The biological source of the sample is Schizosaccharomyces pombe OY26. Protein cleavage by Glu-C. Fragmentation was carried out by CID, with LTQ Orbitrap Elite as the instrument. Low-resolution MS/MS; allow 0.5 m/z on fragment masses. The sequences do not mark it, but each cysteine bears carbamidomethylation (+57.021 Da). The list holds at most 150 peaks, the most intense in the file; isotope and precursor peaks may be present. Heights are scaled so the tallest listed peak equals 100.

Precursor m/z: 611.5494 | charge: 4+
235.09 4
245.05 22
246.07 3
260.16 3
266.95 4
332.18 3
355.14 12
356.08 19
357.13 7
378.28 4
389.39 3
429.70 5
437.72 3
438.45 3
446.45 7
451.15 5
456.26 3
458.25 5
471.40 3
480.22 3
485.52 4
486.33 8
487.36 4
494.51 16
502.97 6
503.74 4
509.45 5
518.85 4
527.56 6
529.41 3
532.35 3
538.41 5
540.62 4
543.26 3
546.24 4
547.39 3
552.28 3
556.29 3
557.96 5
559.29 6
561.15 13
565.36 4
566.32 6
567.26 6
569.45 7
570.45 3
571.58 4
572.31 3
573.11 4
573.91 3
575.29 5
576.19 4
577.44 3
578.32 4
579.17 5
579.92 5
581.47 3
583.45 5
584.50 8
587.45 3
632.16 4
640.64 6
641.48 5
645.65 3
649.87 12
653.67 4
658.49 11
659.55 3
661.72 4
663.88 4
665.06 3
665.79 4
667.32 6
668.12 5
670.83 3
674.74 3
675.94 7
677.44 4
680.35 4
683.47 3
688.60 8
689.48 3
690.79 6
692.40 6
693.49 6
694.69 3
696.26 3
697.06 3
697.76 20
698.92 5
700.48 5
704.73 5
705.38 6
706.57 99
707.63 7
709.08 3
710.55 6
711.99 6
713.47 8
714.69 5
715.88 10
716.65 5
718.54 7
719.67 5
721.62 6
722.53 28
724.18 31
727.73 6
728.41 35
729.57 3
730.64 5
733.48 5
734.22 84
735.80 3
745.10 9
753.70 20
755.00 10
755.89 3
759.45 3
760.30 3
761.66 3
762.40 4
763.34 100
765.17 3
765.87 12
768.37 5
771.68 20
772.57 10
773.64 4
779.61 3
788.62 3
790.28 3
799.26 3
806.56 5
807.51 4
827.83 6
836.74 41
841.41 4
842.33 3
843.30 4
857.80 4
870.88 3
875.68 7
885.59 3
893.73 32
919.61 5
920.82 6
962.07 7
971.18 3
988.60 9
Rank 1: MKLLTANFLNCSNKKCTSSPE [99%]
Monoisotopic mass: 2442.1705 Da; Mass error: -0.8 ppm; Matched intensity: 29%; Neutral mass: 2442.168 Da
Annotated peaks: [(763.34, "y13^2+"), (706.57, "y12^2+"), (836.74, "y14^2+"), (893.73, "y15^2+"), (245.05, "y2"), (771.68, "y20^3+"), (355.14, "b3-H2O"), (658.49, "b6"), (688.60, "b12-H2O^2+"), (680.35, "y6"), (659.55, "b6 isotope"), (332.18, "y3"), (587.45, "b5")]